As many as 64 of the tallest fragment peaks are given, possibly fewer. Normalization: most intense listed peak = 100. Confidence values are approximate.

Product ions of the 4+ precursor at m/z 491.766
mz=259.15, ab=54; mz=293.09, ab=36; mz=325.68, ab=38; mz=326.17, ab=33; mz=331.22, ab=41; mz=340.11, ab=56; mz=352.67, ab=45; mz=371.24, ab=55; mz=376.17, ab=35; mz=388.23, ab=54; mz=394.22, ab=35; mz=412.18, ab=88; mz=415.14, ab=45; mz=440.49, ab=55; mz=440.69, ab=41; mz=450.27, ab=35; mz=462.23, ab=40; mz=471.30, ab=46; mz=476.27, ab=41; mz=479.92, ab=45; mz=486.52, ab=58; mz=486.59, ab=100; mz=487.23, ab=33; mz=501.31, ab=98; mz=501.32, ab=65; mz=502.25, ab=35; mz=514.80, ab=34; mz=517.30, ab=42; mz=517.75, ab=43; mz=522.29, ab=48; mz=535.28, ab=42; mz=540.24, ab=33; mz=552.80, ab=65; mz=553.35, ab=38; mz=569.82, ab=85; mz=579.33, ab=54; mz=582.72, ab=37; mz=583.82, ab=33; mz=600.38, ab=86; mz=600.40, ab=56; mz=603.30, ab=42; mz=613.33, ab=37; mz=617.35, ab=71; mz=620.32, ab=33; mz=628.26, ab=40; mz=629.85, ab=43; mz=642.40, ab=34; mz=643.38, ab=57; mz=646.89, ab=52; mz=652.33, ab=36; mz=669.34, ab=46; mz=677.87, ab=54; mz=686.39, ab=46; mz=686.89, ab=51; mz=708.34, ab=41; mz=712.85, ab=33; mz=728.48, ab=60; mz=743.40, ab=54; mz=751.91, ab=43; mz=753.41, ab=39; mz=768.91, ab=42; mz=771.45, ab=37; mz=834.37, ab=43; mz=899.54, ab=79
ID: DKAFMSKQEGNKVVNRL, 90%
Modifications: none; Calculated mass: 1963.0309 Da; Bond coverage: 7 of 16; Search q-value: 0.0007; Order not shown by the fragments: D1-F4, S6-Q8, G10-N11, V14-L17
Interpreted peaks:
mz=259.15, ab=54, ann=n/a; mz=293.09, ab=36, ann=n/a; mz=325.68, ab=38, ann=n/a; mz=326.17, ab=33, ann=n/a; mz=331.22, ab=41, ann=n/a; mz=340.11, ab=56, ann=n/a; mz=352.67, ab=45, ann=n/a; mz=371.24, ab=55, ann=n/a; mz=376.17, ab=35, ann=n/a; mz=388.23, ab=54, ann=n/a; mz=394.22, ab=35, ann=n/a; mz=412.18, ab=88, ann=n/a; mz=415.14, ab=45, ann=n/a; mz=440.49, ab=55, ann=n/a; mz=440.69, ab=41, ann=n/a; mz=450.27, ab=35, ann=y8^2; mz=462.23, ab=40, ann=b4; mz=471.30, ab=46, ann=n/a; mz=476.27, ab=41, ann=n/a; mz=479.92, ab=45, ann=n/a; mz=486.52, ab=58, ann=n/a; mz=486.59, ab=100, ann=n/a; mz=487.23, ab=33, ann=n/a; mz=501.31, ab=98, ann=n/a; mz=501.32, ab=65, ann=y4; mz=502.25, ab=35, ann=n/a; mz=514.80, ab=34, ann=y9^2; mz=517.30, ab=42, ann=n/a; mz=517.75, ab=43, ann=n/a; mz=522.29, ab=48, ann=n/a; mz=535.28, ab=42, ann=n/a; mz=540.24, ab=33, ann=n/a; mz=552.80, ab=65, ann=n/a; mz=553.35, ab=38, ann=n/a; mz=569.82, ab=85, ann=y10-H2O^2; mz=579.33, ab=54, ann=n/a; mz=582.72, ab=37, ann=n/a; mz=583.82, ab=33, ann=n/a; mz=600.38, ab=86, ann=y5; mz=600.40, ab=56, ann=n/a; mz=603.30, ab=42, ann=n/a; mz=613.33, ab=37, ann=n/a; mz=617.35, ab=71, ann=n/a; mz=620.32, ab=33, ann=n/a; mz=628.26, ab=40, ann=n/a; mz=629.85, ab=43, ann=n/a; mz=642.40, ab=34, ann=n/a; mz=643.38, ab=57, ann=n/a; mz=646.89, ab=52, ann=n/a; mz=652.33, ab=36, ann=n/a; mz=669.34, ab=46, ann=n/a; mz=677.87, ab=54, ann=y12-NH3^2; mz=686.39, ab=46, ann=y12^2; mz=686.89, ab=51, ann=y12^2 M+1; mz=708.34, ab=41, ann=n/a; mz=712.85, ab=33, ann=n/a; mz=728.48, ab=60, ann=y6; mz=743.40, ab=54, ann=y13-NH3^2; mz=751.91, ab=43, ann=y13^2; mz=753.41, ab=39, ann=n/a; mz=768.91, ab=42, ann=n/a; mz=771.45, ab=37, ann=n/a; mz=834.37, ab=43, ann=n/a; mz=899.54, ab=79, ann=y8

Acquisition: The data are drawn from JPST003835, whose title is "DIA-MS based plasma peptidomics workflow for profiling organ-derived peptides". The origin of the sample is Mus musculus. There was no protease digestion in this experiment. Measurements were performed with timsTOF HT as the instrument.